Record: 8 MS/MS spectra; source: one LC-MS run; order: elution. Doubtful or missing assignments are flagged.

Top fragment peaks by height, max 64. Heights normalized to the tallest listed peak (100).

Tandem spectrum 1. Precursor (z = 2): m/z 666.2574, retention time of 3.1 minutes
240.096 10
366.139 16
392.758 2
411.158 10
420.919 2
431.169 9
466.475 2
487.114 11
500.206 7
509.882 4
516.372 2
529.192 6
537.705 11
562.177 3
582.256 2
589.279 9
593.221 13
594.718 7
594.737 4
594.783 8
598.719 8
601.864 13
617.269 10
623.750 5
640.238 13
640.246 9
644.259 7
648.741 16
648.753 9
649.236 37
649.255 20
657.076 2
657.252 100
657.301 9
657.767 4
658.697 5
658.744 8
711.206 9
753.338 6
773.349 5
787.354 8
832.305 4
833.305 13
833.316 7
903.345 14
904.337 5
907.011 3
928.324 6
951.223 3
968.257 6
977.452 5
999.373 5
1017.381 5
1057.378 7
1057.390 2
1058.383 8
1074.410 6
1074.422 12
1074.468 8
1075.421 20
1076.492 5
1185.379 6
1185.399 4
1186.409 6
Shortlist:
1) EQGNAY[+79.9663]Y[+79.9663]AKK | 99%
Taxon: Homo sapiens; Measured neutral mass: 1330.500 Da
Fragment ions: b2-H2O (240.10) | b4-H2O (411.16) | b5 (500.21) | y8-NH3++ (529.19) | y8++ (537.71) | y4 (589.28) | y9-NH3++ (593.22) | prec-H3PO4++ (617.27) | prec-H2O++ (657.25) | y5 (832.31) | y6 (903.35) | b7-H2O (968.26) | y7 (1017.38) | y8-NH3 (1057.38) | y8-NH3 isotope (1058.38) | y8 (1074.41) | b9 (1185.40)

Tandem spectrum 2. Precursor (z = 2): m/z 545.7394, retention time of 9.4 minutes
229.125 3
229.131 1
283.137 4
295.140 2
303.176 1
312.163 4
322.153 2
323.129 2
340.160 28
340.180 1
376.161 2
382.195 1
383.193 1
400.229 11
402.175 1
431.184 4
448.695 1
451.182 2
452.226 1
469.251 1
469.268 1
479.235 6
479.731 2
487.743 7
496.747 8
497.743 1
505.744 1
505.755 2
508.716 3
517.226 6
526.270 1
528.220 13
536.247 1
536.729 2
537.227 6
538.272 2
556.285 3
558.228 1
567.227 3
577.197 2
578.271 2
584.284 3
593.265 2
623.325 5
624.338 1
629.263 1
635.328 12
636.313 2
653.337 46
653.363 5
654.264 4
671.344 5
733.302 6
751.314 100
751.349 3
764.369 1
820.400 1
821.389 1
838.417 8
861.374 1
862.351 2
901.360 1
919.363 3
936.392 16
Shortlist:
1) GPGQPSS[+79.9663]PQR | 99%
Taxon: Homo sapiens; Measured neutral mass: 1089.464 Da
Fragment ions: int PGQ (283.14) | y2 (303.18) | b4-H2O (322.15) | b4-NH3 (323.13) | b4 (340.16) | y6++ (376.16) | y3 (400.23) | y7-H2O++ (431.18) | y4-H3PO4 (469.25) | prec-H3PO4++ (496.75) | y9-NH3++ (508.72) | y9++ (517.23) | prec-H2O++ (536.73) | prec-NH3++ (537.23) | y5-H3PO4 (556.29) | y4 (567.23) | int PSS[+79.9663]PQ (577.20) | b7-H3PO4 (593.27) | y6-H3PO4 (653.34) | y5 (654.26) | y6-H2O (733.30) | y6 (751.31) | y8-H3PO4 (838.42) | y7-NH3 (862.35) | y8-NH3 (919.36) | y8 (936.39)

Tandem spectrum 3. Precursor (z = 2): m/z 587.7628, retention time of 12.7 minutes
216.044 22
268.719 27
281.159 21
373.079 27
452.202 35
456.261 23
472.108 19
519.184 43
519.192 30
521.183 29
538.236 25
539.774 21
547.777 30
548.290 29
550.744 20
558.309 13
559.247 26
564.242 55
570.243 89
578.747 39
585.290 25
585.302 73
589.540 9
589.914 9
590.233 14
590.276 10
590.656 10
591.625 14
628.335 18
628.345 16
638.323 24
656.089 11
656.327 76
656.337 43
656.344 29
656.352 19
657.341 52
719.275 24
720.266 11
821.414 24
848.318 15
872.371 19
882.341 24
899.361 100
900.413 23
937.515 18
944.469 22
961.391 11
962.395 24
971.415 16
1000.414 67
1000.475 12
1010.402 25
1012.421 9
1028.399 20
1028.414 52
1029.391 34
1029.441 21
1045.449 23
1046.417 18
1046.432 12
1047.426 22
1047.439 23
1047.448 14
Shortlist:
1) GRLEEAY[+79.9663]EK | 99%
Taxon: Homo sapiens; Measured neutral mass: 1173.511 Da
Fragment ions: Imm-Y(ph) (216.04) | b4 (456.26) | y3 (519.18) | y8-NH3++ (550.74) | y8++ (559.25) | prec-H2O++ (578.75) | b5 (585.30) | y4 (590.23) | a6 (628.35) | b6-H2O (638.32) | b6 (656.34) | y5 (719.28) | y6 (848.32) | b7-NH3 (882.34) | b7 (899.36) | y7 (961.39) | a8 (1000.41) | b8-H2O (1010.40) | b8 (1028.41)

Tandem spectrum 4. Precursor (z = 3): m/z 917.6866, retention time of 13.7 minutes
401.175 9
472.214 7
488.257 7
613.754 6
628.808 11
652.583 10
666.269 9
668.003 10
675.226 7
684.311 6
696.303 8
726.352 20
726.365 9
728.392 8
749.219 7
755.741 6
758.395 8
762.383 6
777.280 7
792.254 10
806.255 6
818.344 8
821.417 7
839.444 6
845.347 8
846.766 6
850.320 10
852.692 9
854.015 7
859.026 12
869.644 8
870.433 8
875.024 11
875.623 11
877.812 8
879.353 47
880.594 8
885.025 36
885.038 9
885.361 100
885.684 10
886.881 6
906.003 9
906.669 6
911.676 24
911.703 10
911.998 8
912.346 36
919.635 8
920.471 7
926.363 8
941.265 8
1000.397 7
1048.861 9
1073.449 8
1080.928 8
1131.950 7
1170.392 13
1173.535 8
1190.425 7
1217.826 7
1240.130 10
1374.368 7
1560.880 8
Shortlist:
1) S[+79.9663]DGAC[+57.0215]DS[+79.9663]PSSDKENSSQIAQDHQK | 10%
2) SDGAC[+57.0215]DSPSSDKENS[+79.9663]S[+79.9663]QIAQDHQK | 10%
3) SDGAC[+57.0215]DS[+79.9663]PSSDKENSS[+79.9663]QIAQDHQK | 5%
4) anything else | 75%
The site of the modification is ambiguous.
Measured neutral mass: 2750.038 Da
Fragment ions for the first candidate: y12-NH3++ (684.31) | y6 (726.35) | y7-H2O (821.42) | y7 (839.44) | prec-H3PO4+++ (885.03) | prec-H3PO4+++ isotope (885.36) | prec-H2O+++ (911.68) | prec-NH3+++ (912.00) | b19++ (1048.86) | b21++ (1170.39)

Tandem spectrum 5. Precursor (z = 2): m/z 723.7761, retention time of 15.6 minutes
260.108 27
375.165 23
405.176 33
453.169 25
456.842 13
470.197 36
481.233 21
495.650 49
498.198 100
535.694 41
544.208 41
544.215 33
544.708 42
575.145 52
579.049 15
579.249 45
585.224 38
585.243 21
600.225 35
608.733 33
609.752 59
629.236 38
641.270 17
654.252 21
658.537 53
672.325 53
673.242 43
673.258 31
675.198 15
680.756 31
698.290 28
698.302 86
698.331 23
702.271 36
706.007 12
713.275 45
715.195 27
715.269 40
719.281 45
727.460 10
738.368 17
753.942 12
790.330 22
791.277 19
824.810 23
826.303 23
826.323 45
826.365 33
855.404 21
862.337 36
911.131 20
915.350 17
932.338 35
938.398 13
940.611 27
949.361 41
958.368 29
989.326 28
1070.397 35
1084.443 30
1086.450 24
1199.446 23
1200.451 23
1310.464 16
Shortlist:
1) SSDAHSSWY[+79.9663]NGR | 60%
2) anything else | 40%
Measured neutral mass: 1445.538 Da
Fragment ions: a5 (470.20) | b5 (498.20) | b6 (585.22) | b7-H2O (654.25) | prec-NH3++ (715.27) | y6 (862.34) | y7-NH3 (932.34) | y7 (949.36)

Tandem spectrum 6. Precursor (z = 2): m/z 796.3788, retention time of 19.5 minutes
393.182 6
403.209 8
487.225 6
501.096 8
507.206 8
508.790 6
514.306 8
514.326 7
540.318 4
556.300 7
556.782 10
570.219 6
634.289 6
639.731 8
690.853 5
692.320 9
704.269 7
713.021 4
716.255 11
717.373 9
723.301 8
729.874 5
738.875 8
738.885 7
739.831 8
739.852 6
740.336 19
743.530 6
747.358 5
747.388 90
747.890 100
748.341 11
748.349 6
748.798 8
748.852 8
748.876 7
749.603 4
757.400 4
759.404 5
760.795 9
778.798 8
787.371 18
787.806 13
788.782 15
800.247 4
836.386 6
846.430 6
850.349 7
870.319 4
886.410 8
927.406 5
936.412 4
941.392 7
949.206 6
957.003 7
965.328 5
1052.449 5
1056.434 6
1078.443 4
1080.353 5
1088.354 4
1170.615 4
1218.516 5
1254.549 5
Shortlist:
1) LPNSKQS[+79.9663]QDEPLR | 85%
2) LPNS[+79.9663]KQSQDEPLR | 5%
The site of the modification is ambiguous.
Taxon: Homo sapiens; Measured neutral mass: 1590.743 Da
Fragment ions for the first candidate: y4 (514.31) | b5 (540.32) | y10++ (634.29) | y12-H3PO4++ (690.85) | y12++ (739.83) | prec-H3PO4++ (747.39) | prec-H3PO4++ isotope (747.89) | prec-H2O++ (787.37) | y8 (1052.45) | b9 (1078.44)

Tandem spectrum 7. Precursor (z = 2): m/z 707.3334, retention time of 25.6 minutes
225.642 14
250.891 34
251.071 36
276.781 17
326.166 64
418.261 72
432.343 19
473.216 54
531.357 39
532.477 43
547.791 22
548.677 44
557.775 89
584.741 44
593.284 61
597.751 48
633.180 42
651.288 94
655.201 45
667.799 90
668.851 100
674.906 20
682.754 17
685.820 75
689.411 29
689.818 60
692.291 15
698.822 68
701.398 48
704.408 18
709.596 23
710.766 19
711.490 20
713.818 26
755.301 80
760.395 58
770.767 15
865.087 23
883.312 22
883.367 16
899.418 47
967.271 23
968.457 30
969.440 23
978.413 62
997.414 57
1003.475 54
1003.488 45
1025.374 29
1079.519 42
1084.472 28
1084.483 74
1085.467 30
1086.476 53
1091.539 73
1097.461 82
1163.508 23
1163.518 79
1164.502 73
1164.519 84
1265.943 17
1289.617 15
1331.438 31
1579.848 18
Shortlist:
1) LHC[+57.0215]Y[+79.9663]QTLTGIK | 90%
Taxon: Homo sapiens; Measured neutral mass: 1412.652 Da
Fragment ions: y4 (418.26) | y5 (531.36) | prec-NH3++ (698.82) | b6 (883.31) | y8 (1003.49) | b8 (1097.46) | y9 (1163.52) | y9 isotope (1164.52)

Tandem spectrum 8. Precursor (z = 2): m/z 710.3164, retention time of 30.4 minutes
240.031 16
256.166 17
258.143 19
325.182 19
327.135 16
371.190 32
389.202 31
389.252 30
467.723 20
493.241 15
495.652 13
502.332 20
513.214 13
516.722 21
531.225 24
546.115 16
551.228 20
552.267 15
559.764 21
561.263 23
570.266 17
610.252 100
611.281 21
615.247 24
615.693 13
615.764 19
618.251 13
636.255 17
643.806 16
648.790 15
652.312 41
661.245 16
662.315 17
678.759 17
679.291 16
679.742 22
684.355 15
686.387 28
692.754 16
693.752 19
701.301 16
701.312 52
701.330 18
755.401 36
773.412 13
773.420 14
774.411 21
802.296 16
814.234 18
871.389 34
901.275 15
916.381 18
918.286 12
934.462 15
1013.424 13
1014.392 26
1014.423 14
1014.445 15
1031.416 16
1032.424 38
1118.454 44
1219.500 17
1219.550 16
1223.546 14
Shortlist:
1) SLTSC[+57.0215]SS[+79.9663]DITLR | 85%
2) SLTSC[+57.0215]S[+79.9663]SDITLR | 15%
The site of the modification is ambiguous.
Taxon: Homo sapiens; Measured neutral mass: 1418.618 Da
Fragment ions for the first candidate: b4-H2O (371.19) | b4 (389.20) | y3 (389.25) | y4 (502.33) | b5-H2O (531.23) | y10-H3PO4++ (561.26) | y10++ (610.25) | b6-H2O (618.25) | b6 (636.26) | y6-H3PO4 (686.39) | prec-H2O++ (701.31) | y7-H3PO4 (773.41) | y7 (871.39) | b8 (918.29) | y8-NH3 (1014.39) | y8 (1031.42) | y9 (1118.45) | y10 (1219.50)

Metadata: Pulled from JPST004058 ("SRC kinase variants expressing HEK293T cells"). Derived from Homo sapiens. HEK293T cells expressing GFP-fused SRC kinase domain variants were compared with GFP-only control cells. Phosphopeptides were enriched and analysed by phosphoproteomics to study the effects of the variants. The sample: strain: HEK293T; material: cell lysate; extract: TiO2 phosphopeptide enrichment. Proteins were subjected to digestion with trypsin.